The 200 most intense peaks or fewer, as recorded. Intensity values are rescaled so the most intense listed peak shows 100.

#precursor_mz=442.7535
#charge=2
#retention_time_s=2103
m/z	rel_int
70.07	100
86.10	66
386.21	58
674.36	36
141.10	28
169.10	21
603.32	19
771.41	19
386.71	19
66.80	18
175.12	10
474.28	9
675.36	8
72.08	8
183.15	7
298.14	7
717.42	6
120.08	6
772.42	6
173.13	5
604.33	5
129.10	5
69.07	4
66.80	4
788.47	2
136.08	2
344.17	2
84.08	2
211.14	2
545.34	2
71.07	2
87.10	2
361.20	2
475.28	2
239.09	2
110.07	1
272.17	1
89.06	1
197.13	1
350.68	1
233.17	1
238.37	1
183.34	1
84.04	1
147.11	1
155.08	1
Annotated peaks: 175.12 = y1 +R; 361.20 = y2 +W; 474.28 = y3 +I; 603.32 = y4 +E; 674.36 = y5 +A; 771.41 = y6 +P; 386.21 = y6++; 211.14 = b2 +IP; 344.17 = y2-NH3; 183.15 = a2; 141.10 = internal PA-CO; 169.10 = internal PA; 298.14 = internal PAE; 70.07 = imm P; 84.04 = imm E-H2O; 86.10 = imm L/I; 71.07 = imm P iso1; 87.10 = imm L/I iso1; 386.71 = y6++ iso1; 475.28 = y3 iso1; 604.33 = y4 iso1; 675.36 = y5 iso1; 772.42 = y6 iso1
Rank 1: IPAEIWR (confidence 99%)
Modifications: none
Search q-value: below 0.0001
Protein match: Membrane alanine aminopeptidase (CCNA_01202, A0A0H3C5Y0)
Location: 716-722
Precursor neutral mass: 883.492 Da

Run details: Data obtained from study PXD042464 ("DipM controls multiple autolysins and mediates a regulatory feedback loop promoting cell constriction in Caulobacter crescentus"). The material is from Caulobacter vibrioides. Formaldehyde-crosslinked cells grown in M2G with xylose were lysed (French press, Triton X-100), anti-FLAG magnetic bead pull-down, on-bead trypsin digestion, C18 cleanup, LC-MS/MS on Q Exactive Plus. Protease for the digest: trypsin. Instrument: Q Exactive Plus, HCD.